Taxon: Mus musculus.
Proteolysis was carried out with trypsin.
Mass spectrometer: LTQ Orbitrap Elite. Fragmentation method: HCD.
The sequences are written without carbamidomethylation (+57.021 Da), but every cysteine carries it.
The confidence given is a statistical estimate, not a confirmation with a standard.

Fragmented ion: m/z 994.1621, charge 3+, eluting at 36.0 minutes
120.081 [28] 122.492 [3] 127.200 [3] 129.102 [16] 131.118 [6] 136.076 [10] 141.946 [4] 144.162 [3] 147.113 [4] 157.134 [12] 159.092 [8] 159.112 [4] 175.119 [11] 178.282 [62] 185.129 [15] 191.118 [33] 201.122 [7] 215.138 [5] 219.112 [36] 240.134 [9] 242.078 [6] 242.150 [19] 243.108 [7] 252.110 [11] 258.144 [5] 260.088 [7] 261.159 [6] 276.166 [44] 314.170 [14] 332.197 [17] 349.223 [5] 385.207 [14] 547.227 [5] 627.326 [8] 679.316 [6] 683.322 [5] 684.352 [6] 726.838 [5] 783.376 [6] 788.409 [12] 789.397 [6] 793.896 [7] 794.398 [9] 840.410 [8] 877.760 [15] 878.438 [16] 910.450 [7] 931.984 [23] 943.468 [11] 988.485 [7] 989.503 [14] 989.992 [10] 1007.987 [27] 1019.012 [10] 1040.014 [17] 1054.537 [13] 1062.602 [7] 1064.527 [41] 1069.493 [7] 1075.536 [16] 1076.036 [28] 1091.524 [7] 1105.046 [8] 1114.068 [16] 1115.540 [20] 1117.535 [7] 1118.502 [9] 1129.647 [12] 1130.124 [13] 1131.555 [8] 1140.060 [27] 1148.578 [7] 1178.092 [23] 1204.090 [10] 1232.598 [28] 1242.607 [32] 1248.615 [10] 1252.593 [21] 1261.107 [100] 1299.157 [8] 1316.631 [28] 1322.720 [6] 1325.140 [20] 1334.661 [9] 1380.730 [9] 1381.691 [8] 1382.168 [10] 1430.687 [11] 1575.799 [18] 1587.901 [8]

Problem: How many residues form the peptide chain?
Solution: A total of 27 residues.

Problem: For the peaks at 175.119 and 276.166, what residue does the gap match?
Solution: Spacing 101.047 -> threonine (T), residue mass 101.048.

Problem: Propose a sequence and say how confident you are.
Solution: AFLQGGQEATDIALLLRDLETSCSDTR (confidence 0.99)

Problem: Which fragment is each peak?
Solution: y23++ (1261.107), y2+ (276.166), b2+ (219.112), a2+ (191.118), imm. F (120.081), y24-NH3++ (1316.631), y22++ (1232.598), y19++ M+1 (1076.036), y20++ (1140.060), y16++ (931.984), y23-NH3++ (1252.593), y24++ (1325.140), int LQ (242.150), b3+ (332.197), y18++ (1040.014), y19++ (1075.536), int IA (185.129), y17++ (989.503), int IA-CO (157.134), y1+ (175.119), y21++ (1204.090), b11+ (1118.502), y20-NH3++ (1131.555), y25++ (1381.691), precursor-NH3+++ (988.485), int QGG (243.108), b7-H2O+ (684.352), y13++ (783.376), int FL (261.159), y12++ (726.838)

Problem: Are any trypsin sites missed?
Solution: 1, C-terminal to R17.